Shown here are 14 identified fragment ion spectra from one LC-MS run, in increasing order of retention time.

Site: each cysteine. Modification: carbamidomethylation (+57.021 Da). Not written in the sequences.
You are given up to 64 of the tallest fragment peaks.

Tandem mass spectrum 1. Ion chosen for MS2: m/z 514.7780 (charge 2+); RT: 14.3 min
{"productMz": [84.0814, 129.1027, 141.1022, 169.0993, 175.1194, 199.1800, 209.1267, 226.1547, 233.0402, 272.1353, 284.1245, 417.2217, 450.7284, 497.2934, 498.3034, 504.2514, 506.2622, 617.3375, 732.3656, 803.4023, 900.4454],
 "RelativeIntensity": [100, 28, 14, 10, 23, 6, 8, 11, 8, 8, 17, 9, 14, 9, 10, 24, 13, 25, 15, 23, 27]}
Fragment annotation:
84.0814	Imm-K-NH3
141.1022	int PA-CO
169.0993	int PA
175.1194	y1
209.1267	b2-NH3
226.1547	b2
284.1245	int PAD
417.2217	y4
450.7284	y9 2+
504.2514	y5
506.2622	precursor-NH3 2+
617.3375	y6
732.3656	y7
803.4023	y8
Interpretation: KPADLSGGQR
Estimated confidence: confident
Calculated mass: 1027.5411 Da | Bonds covered: 7 of 9 | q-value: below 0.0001

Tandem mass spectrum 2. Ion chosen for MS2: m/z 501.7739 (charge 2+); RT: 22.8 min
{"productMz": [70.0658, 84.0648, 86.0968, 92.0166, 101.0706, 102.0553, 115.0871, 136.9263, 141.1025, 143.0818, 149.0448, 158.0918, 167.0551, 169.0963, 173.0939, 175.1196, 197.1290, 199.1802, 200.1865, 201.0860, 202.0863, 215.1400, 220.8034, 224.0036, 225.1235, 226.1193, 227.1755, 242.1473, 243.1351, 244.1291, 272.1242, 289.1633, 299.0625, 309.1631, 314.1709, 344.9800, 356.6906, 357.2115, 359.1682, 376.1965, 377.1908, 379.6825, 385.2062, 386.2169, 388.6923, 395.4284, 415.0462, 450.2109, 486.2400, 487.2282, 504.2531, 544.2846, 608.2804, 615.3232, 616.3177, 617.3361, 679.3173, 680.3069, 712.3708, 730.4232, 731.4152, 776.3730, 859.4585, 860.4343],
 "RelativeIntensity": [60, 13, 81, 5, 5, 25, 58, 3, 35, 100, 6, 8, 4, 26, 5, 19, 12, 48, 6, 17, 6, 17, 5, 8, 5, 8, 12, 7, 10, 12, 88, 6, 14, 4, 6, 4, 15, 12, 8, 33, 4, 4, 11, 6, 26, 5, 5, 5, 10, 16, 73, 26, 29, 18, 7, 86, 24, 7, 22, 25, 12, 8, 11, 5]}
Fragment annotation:
86.0968	Imm-L/I
101.0706	Imm-Q
102.0553	Imm-E
115.0871	a2
143.0818	b2
158.0918	y1-NH3
173.0939	int AE-CO
175.1196	y1
201.0860	int AE
215.1400	int EI-CO
225.1235	int EI-H2O
243.1351	int EI
244.1291	a3
272.1242	b3
289.1633	y2
314.1709	int AEI
357.2115	a4
359.1682	y3-NH3
376.1965	y3
385.2062	b4
486.2400	y4-H2O
487.2282	y4-NH3
504.2531	y4
617.3361	y5
730.4232	y6
859.4585	y7
Interpretation: AAEIIQSNR via the M+1 peak
Estimated confidence: fairly confident
Calculated mass: 1000.5302 Da | Bonds covered: 7 of 8
Apparently also in the isolation window: IIPAGTGM(ox)AR (2+), giving b2 227.1755, y4 450.2109, y6 608.2804, y7 679.3173, y8 776.3730

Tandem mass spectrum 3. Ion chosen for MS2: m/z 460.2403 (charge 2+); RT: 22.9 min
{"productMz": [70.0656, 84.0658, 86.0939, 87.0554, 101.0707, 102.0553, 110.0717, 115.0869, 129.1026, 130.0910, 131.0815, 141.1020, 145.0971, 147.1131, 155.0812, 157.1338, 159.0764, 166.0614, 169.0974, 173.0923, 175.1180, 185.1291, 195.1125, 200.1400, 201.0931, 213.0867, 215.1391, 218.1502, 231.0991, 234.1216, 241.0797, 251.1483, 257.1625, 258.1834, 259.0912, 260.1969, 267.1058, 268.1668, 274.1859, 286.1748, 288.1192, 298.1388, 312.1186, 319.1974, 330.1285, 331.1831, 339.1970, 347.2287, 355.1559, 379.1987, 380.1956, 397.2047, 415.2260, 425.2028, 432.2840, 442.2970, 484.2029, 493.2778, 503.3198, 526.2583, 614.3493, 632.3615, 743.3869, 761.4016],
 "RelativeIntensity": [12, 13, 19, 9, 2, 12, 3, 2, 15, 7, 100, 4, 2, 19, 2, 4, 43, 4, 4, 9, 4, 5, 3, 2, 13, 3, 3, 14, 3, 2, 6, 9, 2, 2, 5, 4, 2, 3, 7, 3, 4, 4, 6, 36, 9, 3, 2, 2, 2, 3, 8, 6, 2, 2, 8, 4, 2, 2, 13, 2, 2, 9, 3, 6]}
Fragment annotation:
102.0553	Imm-E
129.1026	y1-H2O
131.0815	a2
145.0971	int TA-CO
147.1131	y1
155.0812	int TA-H2O
157.1338	int AI-CO
159.0764	b2
173.0923	int TA
185.1291	int AI
200.1400	y2-H2O
215.1391	int IT
218.1502	y2
231.0991	int EE-CO
241.0797	int EE-H2O
259.0912	int EE
268.1668	int AIT-H2O
286.1748	int AIT
288.1192	b3
312.1186	int AEE-H2O
319.1974	y3
330.1285	int AEE
432.2840	y4
503.3198	y5
614.3493	y6-H2O
632.3615	y6
743.3869	y7-H2O
761.4016	y7
Interpretation: SAEEAITAK
Estimated confidence: confident
Calculated mass: 918.4658 Da | Bonds covered: 7 of 8 | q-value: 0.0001

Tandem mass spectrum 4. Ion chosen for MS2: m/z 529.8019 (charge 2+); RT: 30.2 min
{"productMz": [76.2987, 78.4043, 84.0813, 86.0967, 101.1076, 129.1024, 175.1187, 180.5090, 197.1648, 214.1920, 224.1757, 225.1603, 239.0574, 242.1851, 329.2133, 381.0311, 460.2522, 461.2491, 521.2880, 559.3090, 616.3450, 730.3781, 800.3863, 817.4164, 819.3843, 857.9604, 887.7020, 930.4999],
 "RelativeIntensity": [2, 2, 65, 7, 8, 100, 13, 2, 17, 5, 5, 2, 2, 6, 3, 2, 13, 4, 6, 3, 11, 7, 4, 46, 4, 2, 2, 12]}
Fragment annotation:
84.0813	Imm-K-NH3
86.0967	Imm-L/I
101.1076	a1
175.1187	y1
214.1920	a2
224.1757	b2-H2O
225.1603	b2-NH3
242.1851	b2
329.2133	b3
460.2522	y4
521.2880	precursor-NH3 2+
559.3090	y5
616.3450	y6
730.3781	y7
800.3863	y8-NH3
817.4164	y8
930.4999	y9
Interpretation: KISNGVGVER
Estimated confidence: confident
Calculated mass: 1057.5880 Da | Bonds covered: 7 of 9 | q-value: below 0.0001

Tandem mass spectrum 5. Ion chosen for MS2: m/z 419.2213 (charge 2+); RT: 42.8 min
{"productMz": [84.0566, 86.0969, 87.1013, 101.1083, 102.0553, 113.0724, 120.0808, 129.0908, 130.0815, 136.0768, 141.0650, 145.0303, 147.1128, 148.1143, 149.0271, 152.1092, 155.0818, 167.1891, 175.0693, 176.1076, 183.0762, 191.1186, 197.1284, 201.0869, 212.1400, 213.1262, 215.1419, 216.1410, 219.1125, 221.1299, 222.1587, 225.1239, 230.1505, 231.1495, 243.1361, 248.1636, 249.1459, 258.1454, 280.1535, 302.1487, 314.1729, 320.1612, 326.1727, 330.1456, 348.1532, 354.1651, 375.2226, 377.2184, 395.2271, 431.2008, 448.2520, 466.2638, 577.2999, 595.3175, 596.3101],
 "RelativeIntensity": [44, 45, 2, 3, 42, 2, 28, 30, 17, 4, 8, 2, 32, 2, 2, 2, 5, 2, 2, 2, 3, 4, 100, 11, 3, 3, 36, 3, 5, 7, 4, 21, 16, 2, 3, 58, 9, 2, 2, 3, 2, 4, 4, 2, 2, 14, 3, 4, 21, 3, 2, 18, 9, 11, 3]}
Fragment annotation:
86.0969	Imm-L/I
87.1013	Imm-L/I isotope
101.1083	Imm-K
102.0553	a1
120.0808	Imm-F
147.1128	y1
148.1143	y1 isotope
183.0762	int EA-H2O
191.1186	int AF-CO
201.0869	int EA
215.1419	a2
219.1125	int AF
225.1239	b2-H2O
230.1505	y2-H2O
243.1361	b2
248.1636	y2
302.1487	int AFT-H2O
314.1729	int LEA
320.1612	int AFT
354.1651	b3-H2O
377.2184	y3-H2O
395.2271	y3
448.2520	y4-H2O
466.2638	y4
577.2999	y5-H2O
595.3175	y5
Interpretation: ELEAFTK
Estimated confidence: confident
Calculated mass: 836.4280 Da | Bonds covered: 5 of 6 | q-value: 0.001

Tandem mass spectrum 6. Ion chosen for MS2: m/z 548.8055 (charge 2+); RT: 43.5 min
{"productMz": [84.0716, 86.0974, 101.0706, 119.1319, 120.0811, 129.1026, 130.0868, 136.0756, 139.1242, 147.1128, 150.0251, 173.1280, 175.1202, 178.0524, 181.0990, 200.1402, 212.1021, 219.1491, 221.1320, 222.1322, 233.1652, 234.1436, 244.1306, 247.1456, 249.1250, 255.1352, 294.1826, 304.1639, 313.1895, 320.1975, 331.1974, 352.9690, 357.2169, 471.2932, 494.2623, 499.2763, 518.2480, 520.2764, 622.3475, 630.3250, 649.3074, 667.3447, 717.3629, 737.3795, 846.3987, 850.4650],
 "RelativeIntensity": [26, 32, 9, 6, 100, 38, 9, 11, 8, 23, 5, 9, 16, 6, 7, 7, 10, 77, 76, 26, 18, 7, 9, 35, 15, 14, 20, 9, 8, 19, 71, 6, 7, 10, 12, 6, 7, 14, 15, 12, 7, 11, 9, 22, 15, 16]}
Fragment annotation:
86.0974	Imm-L/I
120.0811	Imm-F
129.1026	y1-H2O
130.0868	y1-NH3
136.0756	Imm-Y
147.1128	y1
219.1491	a2
234.1436	y2
244.1306	int DK
247.1456	b2
313.1895	y3-H2O
331.1974	y3
494.2623	y4
499.2763	y8 2+
520.2764	int IDKY
622.3475	y5
737.3795	y6
850.4650	y7
Interpretation: VFIDKYPSK
Estimated confidence: confident
Calculated mass: 1095.5964 Da | Bonds covered: 8 of 8 | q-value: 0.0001

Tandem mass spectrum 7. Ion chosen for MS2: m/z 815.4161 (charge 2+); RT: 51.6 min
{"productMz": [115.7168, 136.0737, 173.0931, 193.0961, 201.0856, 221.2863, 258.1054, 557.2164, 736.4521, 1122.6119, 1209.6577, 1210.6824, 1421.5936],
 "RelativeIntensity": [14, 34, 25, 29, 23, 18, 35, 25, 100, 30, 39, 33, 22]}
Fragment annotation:
136.0737	Imm-Y
173.0931	a2
201.0856	b2
258.1054	b3
736.4521	y6
1122.6119	y10
1209.6577	y11
Interpretation: AEGYSEGTVPLHTLR
Estimated confidence: fairly confident
Calculated mass: 1628.8158 Da | Bonds covered: 5 of 14 | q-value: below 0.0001

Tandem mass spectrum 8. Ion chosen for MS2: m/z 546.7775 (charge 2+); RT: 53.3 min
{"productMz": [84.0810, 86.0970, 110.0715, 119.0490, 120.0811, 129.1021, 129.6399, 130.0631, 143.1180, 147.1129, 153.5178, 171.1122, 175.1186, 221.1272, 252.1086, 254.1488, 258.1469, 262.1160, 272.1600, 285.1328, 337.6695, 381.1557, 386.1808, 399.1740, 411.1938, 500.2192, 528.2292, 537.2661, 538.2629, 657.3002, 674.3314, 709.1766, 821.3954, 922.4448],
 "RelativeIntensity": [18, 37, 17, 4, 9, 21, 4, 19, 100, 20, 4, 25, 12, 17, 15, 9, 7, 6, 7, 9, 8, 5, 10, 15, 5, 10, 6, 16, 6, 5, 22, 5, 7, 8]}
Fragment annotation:
84.0810	Imm-K-NH3
86.0970	Imm-L/I
110.0715	Imm-H
120.0811	Imm-F
129.1021	y1-H2O
143.1180	a2
147.1129	y1
171.1122	b2
252.1086	int HN
254.1488	b3-H2O
258.1469	y2-H2O
272.1600	b3
285.1328	int FH
337.6695	y5 2+
386.1808	int TFH
411.1938	y6 2+
537.2661	y4
538.2629	precursor-NH3 2+
657.3002	y5-NH3
674.3314	y5
821.3954	y6
922.4448	y7
Interpretation: GITFHNFEK
Estimated confidence: confident
Calculated mass: 1091.5400 Da | Bonds covered: 5 of 8 | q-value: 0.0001

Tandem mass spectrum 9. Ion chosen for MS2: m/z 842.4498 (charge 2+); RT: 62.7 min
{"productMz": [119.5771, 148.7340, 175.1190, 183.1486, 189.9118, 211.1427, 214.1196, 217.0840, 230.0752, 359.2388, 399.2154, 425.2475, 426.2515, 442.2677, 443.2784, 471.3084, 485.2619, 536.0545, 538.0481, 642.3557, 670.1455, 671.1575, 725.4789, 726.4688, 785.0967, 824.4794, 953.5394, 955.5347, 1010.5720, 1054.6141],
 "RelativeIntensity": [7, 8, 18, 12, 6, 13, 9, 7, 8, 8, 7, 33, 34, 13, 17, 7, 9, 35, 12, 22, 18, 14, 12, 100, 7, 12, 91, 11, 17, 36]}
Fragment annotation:
175.1190	y1
214.1196	b2
359.2388	y3
642.3557	y6
953.5394	y9
Interpretation: VNDTSLTPTLGPELAR
Estimated confidence: fairly confident
Calculated mass: 1682.8839 Da | Bonds covered: 5 of 15 | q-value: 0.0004

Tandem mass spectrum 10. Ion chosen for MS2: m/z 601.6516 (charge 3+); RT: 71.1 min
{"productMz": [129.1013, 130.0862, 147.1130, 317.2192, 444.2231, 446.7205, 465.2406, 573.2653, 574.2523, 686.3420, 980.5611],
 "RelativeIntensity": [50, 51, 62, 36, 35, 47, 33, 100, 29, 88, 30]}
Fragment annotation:
129.1013	y1-H2O
130.0862	y1-NH3
147.1130	y1
317.2192	y3
444.2231	b4
446.7205	b8-H2O 2+
573.2653	b5
686.3420	b6
Interpretation: TRADELHSYLTAQGLK
Estimated confidence: fairly confident
Calculated mass: 1801.9323 Da | Bonds covered: 5 of 15 | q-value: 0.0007

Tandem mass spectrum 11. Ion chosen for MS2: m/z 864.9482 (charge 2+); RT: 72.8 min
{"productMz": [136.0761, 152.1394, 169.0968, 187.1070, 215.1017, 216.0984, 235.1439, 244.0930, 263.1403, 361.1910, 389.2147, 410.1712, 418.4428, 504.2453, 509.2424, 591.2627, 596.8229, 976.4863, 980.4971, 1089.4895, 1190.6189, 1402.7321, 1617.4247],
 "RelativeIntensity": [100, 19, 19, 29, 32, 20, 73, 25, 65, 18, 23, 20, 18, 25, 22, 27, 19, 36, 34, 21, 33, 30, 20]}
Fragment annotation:
136.0761	Imm-Y
235.1439	a2
263.1403	b2
389.2147	y3
504.2453	y4
509.2424	b4-H2O
591.2627	y5
976.4863	y9
Interpretation: VYYTILSNLASDNQK
Estimated confidence: fairly confident
Calculated mass: 1727.8730 Da | Bonds covered: 5 of 14 | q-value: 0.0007

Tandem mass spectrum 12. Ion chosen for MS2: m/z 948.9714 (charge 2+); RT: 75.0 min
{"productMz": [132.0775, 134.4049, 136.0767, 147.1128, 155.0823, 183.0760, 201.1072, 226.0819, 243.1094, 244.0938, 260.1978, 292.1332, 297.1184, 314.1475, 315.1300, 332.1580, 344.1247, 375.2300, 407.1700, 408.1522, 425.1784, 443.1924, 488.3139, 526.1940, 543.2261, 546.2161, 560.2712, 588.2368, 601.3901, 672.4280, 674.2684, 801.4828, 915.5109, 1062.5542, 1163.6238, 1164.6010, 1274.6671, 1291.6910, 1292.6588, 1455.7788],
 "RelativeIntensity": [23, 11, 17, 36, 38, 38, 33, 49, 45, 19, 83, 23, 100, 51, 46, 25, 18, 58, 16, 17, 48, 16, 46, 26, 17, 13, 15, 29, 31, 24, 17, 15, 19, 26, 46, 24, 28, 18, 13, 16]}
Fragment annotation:
136.0767	Imm-Y
147.1128	y1
183.0760	b2-H2O
226.0819	int NE-H2O
243.1094	int NQ
244.0938	int NE
260.1978	y2
297.1184	b3-H2O
314.1475	int ANQ
315.1300	b3
375.2300	y3
425.1784	b4-H2O
443.1924	b4
488.3139	y4
588.2368	b5-H2O
601.3901	y5
672.4280	y6
801.4828	y7
915.5109	y8
1163.6238	y10
1274.6671	y11-NH3
1291.6910	y11
Interpretation: EANQYQTFNEALIDLK
Estimated confidence: confident
Calculated mass: 1895.9265 Da | Bonds covered: 12 of 15 | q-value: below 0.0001

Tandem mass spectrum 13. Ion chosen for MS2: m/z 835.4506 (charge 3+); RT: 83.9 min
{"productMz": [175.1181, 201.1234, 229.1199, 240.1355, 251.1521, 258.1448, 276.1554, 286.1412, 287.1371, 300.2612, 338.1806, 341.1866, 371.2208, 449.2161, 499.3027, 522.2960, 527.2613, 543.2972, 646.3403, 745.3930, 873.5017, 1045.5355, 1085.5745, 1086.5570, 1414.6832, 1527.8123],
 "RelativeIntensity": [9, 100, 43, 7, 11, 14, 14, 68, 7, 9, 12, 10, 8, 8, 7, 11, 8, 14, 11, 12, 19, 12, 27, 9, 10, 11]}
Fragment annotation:
201.1234	a2
229.1199	b2
251.1521	int LH
258.1448	a3
276.1554	y2
286.1412	b3
338.1806	int SLH
543.2972	y9 2+
646.3403	y5
873.5017	y7
1085.5745	y9
1527.8123	y13
Interpretation: DLGLQSLHLLTNNPDKVEQLEK
Estimated confidence: fairly confident
Calculated mass: 2503.3282 Da | Bonds covered: 7 of 21 | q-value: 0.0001

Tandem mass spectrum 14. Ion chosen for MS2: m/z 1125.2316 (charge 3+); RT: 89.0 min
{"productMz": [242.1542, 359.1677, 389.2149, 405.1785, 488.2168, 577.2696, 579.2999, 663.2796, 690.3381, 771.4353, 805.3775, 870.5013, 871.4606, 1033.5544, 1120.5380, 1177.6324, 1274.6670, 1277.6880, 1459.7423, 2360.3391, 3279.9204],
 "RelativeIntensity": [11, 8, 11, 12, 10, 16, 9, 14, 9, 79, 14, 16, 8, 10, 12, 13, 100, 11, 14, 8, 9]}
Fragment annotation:
242.1542	b2
389.2149	b3
771.4353	y7
870.5013	y8
1033.5544	y9
1177.6324	y11
1274.6670	y12
1459.7423	y14
Interpretation: IQFFLSQNFNVAEQFTGQPGSYVPVAETVR
Estimated confidence: fairly confident
Calculated mass: 3372.6779 Da | Bonds covered: 8 of 29 | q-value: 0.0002

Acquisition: The specimen is from Streptococcus pneumoniae TIGR4. Sample details: strain: TIGR4; material: purified 70S ribosome; extract: in-gel trypsin digest, three gel slices. Proteins were cut into peptides with trypsin. Analysis was carried out on Q Exactive HF.